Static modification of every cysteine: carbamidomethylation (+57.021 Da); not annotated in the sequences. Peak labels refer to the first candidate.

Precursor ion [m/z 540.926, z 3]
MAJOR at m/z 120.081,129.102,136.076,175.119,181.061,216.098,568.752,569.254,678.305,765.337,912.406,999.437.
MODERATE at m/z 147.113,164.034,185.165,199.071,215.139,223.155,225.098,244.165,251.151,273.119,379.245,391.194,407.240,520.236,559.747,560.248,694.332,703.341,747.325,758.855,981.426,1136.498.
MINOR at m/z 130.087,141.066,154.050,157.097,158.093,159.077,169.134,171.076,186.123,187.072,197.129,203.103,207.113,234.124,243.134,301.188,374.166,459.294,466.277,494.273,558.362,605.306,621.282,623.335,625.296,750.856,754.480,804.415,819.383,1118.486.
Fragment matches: y1 +R 175.119, y3 +TD 391.194, y4 +E 520.236, y5 +T 621.282, y6 +G 678.305, y7 +S 765.337, y8 +F 912.406, y9 +S 999.437, y10 +H 1136.498, y10(2+) 568.752, y11(2+) +L 625.296, y13(2+) +GV 703.341, b2 +SQ 216.098, b3 +G 273.119, y1-17 158.093, y3-17 374.166, y7-18 747.325, y9-18 981.426, y10-18 1118.486, y10-18(2+) 559.747, y13-18(2+) 694.332, y14-17(2+) 758.855, b2-17 199.071, b6-17 605.306, internal GV-28 129.102, internal GT-18 141.066, internal GV 157.097, internal GT 159.077, internal LH-28 223.155, internal HS 225.098, internal LH 251.151, internal GVLH 407.240, F immonium 120.081, y10-18(2+) iso1 560.248, y10(2+) iso1 569.254
Call: SQGVLHSFSGTETDR 99%
Calculated mass: 1619.7540 Da | Explained intensity: 73% | Bonds covered: 12 of 14 | Protein match: GTP:AMP phosphotransferase AK3, mitochondrial (AK3, A0A8C4IMU6) | Location: 186-200 | Protein's organism: Dicentrarchus labrax | Observed mass: 1619.756 Da | Residues the ladder does not order: S1-Q2, T13-D14

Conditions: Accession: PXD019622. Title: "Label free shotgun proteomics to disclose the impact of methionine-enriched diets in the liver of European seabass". The sample was sourced from Dicentrarchus labrax. Conditions of this sample: material: liver; time: 85 days of feeding. Protease for the digest: trypsin. The measurements were made on Q Exactive.